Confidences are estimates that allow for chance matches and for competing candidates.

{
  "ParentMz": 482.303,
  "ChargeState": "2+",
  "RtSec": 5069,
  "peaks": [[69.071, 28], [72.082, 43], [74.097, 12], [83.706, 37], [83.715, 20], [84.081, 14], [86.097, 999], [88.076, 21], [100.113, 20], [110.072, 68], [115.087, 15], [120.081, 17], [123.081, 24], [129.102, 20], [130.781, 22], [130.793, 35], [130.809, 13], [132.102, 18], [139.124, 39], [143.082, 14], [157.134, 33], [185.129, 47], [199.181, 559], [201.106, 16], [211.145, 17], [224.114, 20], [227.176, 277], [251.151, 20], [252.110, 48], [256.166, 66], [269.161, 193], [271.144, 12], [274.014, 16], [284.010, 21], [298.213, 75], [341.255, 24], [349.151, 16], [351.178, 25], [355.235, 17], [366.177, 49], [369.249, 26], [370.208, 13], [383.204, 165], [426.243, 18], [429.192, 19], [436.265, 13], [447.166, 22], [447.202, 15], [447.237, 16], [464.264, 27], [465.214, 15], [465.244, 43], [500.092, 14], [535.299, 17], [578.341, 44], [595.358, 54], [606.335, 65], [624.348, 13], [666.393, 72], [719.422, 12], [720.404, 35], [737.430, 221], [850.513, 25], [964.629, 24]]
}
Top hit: ILAAIVNHL (99%)
Molecular formula: C45H78N12O11
Intensity explained: 82%
Backbone bonds with an ion: 7 of 8
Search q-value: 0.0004
From protein: Nuclear receptor subfamily 2 group C member 2 (NR2C2, P49116)
Taxon: Homo sapiens
Fragment assignments: 72.082 = Imm-V | 86.097 = Imm-L/I | 110.072 = Imm-H | 115.087 = internal-AA-CO | 132.102 = y1 | 143.082 = internal-AA | 157.134 = internal-LA-CO | 185.129 = internal-LA | 199.181 = a2 | 224.114 = internal-NH-CO | 227.176 = b2 | 251.151 = y2-H2O | 252.110 = internal-NH | 256.166 = internal-LAA | 269.161 = y2 | 298.213 = b3 | 341.255 = a4 | 351.178 = internal-VNH | 355.235 = internal-AAIV | 366.177 = y3-NH3 | 369.249 = b4 | 383.204 = y3 | 464.264 = y4-H2O | 465.244 = y4-NH3 | 595.358 = y5 | 666.393 = y6 | 720.404 = y7-NH3 | 737.430 = y7 | 850.513 = y8

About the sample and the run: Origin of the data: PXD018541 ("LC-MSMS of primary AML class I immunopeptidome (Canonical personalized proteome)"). This sample is of Homo sapiens origin. The study sought tumor-specific antigens for an anti-leukemia vaccine by deep profiling of MHC class I-presented peptides from primary acute myeloid leukemia samples of 19 patients. Immunopeptidomes were searched against personalized canonical proteomes derived from each patient's RNA sequencing. One patient sample was expanded as a xenograft tumor in immunodeficient mice. Sample details: material: leukemic blasts; clinical group: acute myeloid leukemia; extract: MHC class I peptides. Take into account that no protease digestion was applied to these peptides. For these measurements the instrument was Q Exactive HF.